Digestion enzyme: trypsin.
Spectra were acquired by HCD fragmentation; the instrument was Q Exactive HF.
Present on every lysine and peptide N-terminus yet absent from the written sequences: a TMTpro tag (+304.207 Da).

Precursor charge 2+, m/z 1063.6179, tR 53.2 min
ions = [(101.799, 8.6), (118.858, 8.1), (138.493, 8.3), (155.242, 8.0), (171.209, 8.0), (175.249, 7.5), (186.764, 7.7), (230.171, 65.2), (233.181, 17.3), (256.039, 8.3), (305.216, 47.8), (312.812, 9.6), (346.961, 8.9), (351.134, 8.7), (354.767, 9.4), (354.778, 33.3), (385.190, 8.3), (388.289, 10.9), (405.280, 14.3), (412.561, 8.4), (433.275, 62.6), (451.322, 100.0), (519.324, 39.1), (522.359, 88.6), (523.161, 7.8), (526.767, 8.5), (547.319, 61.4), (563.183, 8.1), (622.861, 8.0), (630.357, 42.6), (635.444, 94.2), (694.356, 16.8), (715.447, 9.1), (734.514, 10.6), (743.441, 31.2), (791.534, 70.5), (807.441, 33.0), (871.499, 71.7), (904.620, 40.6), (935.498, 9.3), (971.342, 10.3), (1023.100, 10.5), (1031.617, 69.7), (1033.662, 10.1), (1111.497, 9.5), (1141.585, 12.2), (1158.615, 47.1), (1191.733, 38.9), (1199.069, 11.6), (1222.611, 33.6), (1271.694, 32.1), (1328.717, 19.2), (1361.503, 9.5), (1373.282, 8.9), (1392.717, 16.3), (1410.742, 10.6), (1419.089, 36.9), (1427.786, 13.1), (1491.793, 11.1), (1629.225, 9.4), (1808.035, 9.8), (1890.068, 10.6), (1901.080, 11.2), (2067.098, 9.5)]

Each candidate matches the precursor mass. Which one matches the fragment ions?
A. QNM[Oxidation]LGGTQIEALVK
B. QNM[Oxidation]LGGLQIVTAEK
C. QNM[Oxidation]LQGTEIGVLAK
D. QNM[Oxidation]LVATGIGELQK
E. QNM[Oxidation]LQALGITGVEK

C, namely QNM[Oxidation]LQGTEIGVLAK. Matching the b and y ions to the spectrum gives 7 for A, 5 for B, 16 for C, 5 for D and 7 for E.

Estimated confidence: 99%
Assigned peaks:
305.216: whole tag
405.280: a1
433.275: b1
451.322: y1
519.324: a2
522.359: y2
547.319: b2
630.357: b3-CH4SO
635.444: y3
694.356: b3
734.514: y4
743.441: b4-CH4SO
791.534: y5
807.441: b4
871.499: b5-CH4SO
904.620: y6
935.498: b5
1031.617: precursor-CH4SO²⁺
1033.662: y7
1158.615: b8-CH4SO
1191.733: y9
1222.611: b8
1271.694: b9-CH4SO
1328.717: b10-CH4SO
1392.717: b10
1427.786: b11-CH4SO
1491.793: b11